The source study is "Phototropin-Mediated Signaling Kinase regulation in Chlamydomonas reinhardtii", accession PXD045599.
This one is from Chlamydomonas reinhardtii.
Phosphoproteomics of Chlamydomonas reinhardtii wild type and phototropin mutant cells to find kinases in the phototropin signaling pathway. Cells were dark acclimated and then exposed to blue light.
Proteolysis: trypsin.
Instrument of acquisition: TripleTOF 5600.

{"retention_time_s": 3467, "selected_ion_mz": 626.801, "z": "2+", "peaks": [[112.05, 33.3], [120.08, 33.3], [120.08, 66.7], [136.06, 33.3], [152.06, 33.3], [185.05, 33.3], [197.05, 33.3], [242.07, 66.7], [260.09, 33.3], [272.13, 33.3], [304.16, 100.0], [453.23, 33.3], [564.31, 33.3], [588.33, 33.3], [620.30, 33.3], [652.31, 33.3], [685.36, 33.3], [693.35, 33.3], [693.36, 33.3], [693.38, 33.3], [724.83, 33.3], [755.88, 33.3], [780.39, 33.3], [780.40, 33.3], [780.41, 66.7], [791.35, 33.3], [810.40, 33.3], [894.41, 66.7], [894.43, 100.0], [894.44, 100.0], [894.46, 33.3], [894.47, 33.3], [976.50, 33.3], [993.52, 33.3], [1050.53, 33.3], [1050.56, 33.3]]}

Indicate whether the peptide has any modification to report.
No reportable modification.

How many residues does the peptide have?
It contains 11 residues.

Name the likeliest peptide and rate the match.
#1 DSGVNSEFLER, 99%

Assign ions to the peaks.
imm. F: 120.08
b_2-H2O: 185.05
b_3: 260.09
y_2: 304.16
y_4: 564.31
y_5: 693.36
y_6: 780.39
y_7: 894.43
y_9: 1050.53

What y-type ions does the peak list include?
y2, y4, y5, y6, y7 and y9.

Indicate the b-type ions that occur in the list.
b3.

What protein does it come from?
ACT domain-containing protein (CHLRE_01g055453v5, A0A2K3E8D8), residues 475 to 485.